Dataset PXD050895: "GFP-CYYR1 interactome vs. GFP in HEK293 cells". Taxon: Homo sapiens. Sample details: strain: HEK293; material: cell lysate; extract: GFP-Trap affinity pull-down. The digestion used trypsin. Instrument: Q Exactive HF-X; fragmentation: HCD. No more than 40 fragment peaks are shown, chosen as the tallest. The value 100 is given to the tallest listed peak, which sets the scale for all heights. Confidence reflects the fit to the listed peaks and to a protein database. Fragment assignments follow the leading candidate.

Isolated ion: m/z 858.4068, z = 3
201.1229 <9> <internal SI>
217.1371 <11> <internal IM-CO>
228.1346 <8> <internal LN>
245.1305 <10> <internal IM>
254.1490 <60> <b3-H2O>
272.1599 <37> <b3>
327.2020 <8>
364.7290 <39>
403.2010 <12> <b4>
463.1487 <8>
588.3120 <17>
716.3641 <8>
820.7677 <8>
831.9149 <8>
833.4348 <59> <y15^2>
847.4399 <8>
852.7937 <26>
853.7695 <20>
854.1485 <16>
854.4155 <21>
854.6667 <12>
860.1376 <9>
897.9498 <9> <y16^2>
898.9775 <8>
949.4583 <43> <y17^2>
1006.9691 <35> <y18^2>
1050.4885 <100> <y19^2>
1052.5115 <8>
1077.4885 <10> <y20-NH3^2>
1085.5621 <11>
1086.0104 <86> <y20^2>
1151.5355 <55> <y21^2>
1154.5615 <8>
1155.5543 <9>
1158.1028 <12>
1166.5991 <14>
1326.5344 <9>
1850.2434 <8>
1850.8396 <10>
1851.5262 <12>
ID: ASIMASDCEPALNQAEGRNPTLER (high)
Elemental formula: C104H173N33O39S2
Bond coverage: 7 of 23
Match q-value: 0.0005
Protein's organism: Homo sapiens
Neutral mass: 2572.199 Da
Stretches of unproven order: A1-I3, P10-R24